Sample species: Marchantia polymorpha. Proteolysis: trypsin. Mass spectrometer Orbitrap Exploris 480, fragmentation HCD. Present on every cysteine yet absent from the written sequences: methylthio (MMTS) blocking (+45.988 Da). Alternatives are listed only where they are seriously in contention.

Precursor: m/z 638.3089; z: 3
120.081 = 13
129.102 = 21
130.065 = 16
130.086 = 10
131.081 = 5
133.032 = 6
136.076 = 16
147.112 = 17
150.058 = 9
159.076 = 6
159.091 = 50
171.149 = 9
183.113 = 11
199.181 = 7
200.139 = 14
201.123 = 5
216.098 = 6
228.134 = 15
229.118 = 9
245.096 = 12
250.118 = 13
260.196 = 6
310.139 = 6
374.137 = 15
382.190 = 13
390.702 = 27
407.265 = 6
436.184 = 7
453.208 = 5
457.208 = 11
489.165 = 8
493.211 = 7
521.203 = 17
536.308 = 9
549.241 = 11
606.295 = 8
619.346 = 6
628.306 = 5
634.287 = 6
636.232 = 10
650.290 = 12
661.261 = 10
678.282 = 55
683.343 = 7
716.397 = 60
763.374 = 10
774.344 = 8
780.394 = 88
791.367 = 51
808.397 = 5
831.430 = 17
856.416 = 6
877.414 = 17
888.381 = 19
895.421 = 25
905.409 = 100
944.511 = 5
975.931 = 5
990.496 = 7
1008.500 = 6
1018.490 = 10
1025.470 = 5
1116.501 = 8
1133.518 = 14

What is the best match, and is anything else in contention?
- NYRDELNIDPM[Oxidation]EFIK (confidence 99%)

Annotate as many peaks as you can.
905.409 is b7, 780.394 is y6, 716.397 is y6-CH4SO, 678.282 is b5, 791.367 is b6, 390.702 is y6++, 895.421 is y7, 129.102 is y1-H2O, 888.381 is b7-NH3, 877.414 is y7-H2O, 147.112 is y1, 521.203 is internal PM[Oxidation]EF, 136.076 is imm(Y), 374.137 is internal PM[Oxidation]E, 228.134 is internal LN, 200.139 is internal LN-CO, 1133.518 is b9, 250.118 is a2, 120.081 is imm(F), 382.190 is y6-NH3++, 245.096 is internal PM[Oxidation], 650.290 is a5, 549.241 is b4, 130.086 is y1-NH3, 661.261 is b5-NH3, 1018.490 is b8, 763.374 is y6-NH3, 536.308 is y4, 229.118 is internal ID, 774.344 is b6-NH3, 489.165 is internal DPM[Oxidation]E, 1116.501 is b9-NH3, 683.343 is y5, 990.496 is y8-H2O, 1008.500 is y8, 634.287 is internal PM[Oxidation]EFI, 407.265 is y3, 619.346 is y5-CH4SO, 260.196 is y2, 201.123 is internal ID-CO, 944.511 is y8-CH4SO, 453.208 is b7++

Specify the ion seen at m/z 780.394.
That peak, m/z 780.394, is y6: the last 6 residues (PMEFIK), charge 1+.

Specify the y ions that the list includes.
y1, y2, y3, y4, y5, y6, y7 and y8.

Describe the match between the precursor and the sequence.
The error is +0.6 ppm relative to the theoretical m/z of 638.3085.